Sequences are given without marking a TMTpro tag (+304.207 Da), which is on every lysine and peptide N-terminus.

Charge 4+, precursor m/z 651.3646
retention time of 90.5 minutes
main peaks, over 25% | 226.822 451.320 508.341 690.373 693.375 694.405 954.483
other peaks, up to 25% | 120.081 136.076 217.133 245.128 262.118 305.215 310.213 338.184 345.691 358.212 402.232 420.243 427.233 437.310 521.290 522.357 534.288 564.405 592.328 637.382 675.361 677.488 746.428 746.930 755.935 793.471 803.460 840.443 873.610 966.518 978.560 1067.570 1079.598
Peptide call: DTATFNLPFISLGQVGEGK (99%)
Modifications: only the fixed ones | Calculated monoisotopic mass: 2601.4299 Da | Mass error: -0.3 ppm | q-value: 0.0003 | Residues the ladder does not order: P8-L12, G13-Q14
Fragment assignments: 120.08 = F immonium, 217.13 = int PF-28, 245.13 = int PF, 262.12 = int FN, 305.22 = intact tag, 358.21 = int LPF, 420.24 = b1, 451.32 = y1, 508.34 = y2, 521.29 = b2, 592.33 = b3, 637.38 = y3, 675.36 = b4-18, 693.38 = b4, 694.41 = y4, 793.47 = y5, 840.44 = b5, 954.48 = b6, 978.56 = y7, 1067.57 = b7
Apparently also in the isolation window: GAEQIYIPVLIK, charge 3, m/z 651.41; its peaks: 564.41 = y2, 677.49 = y3, 690.37 = b4, 803.46 = b5, 873.61 = y5, 966.52 = b6

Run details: Digestion enzyme: trypsin. Run on Orbitrap Fusion Lumos.